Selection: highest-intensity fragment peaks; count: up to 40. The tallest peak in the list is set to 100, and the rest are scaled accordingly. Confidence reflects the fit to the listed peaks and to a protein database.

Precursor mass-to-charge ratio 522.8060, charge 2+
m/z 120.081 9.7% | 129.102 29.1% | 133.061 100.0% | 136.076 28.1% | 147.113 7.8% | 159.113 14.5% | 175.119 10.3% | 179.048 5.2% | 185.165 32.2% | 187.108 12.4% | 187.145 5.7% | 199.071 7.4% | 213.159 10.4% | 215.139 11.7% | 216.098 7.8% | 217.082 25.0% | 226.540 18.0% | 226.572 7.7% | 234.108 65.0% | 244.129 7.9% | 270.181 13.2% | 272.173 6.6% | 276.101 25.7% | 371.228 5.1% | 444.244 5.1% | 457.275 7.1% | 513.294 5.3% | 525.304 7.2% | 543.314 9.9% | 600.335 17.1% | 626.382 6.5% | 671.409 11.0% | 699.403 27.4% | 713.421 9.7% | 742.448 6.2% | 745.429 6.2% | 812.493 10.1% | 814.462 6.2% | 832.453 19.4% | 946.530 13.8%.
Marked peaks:
- y1+, 147.113
- y7+, 745.429
- y8+, 832.453
- b2+, 213.159
- y1-H2O+, 129.102
- a2+, 185.165
Proposed peptides:
- VLSNSLNGIK - 90%
PTMs: none | Calculated monoisotopic mass: 1043.5975 Da | Precursor mass error: -0.1 ppm | Bond coverage: 3 of 9 | Source protein: SLH domain-containing protein (CBS1_02230, A0ABX5QR12) | Residues: 752-761 | Species: Fervidobacterium changbaicum | Order not fixed by the main ion series: V1-L2, N4-I9

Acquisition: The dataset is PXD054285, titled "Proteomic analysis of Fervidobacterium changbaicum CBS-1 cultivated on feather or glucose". The sample was taken from Fervidobacterium changbaicum. Recorded for this sample: strain: CBS-1; genome: CP026721. The sample was digested using trypsin. Analysis was carried out on Orbitrap Exploris 480.